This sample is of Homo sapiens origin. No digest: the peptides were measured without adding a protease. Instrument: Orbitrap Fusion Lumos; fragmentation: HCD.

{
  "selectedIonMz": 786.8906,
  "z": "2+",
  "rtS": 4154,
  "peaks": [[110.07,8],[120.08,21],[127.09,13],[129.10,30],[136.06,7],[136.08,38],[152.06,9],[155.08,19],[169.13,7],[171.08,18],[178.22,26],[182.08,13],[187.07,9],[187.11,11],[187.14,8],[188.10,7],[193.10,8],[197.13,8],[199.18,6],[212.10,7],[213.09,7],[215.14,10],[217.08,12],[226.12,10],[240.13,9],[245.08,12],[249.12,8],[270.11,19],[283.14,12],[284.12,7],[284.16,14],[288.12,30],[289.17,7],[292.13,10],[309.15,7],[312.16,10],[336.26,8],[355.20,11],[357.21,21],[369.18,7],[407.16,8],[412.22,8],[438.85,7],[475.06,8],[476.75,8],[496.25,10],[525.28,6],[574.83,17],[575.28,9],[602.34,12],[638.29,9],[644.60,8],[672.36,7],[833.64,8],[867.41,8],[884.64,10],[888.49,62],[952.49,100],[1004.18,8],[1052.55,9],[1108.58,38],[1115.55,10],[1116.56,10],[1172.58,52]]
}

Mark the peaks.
[(182.08, "y1"), (496.25, "y4"), (952.49, "y8"), (476.75, "y8^2"), (1115.55, "y9"), (1172.58, "y10"), (187.07, "b2"), (288.12, "b3"), (888.49, "y8-64"), (1108.58, "y10-64"), (270.11, "b3-18"), (136.08, "imm. Y"), (1116.56, "y9+i")]

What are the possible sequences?
1) ADTIGYPVM[Oxidation]IRSAY (almost certain)

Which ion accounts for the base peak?
It is y8 at m/z 952.49: the last 8 residues (PVMIRSAY), charge 1+.

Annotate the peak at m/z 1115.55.
Ion y9 is the peak at m/z 1115.55: the last 9 residues (YPVMIRSAY), charge 1+.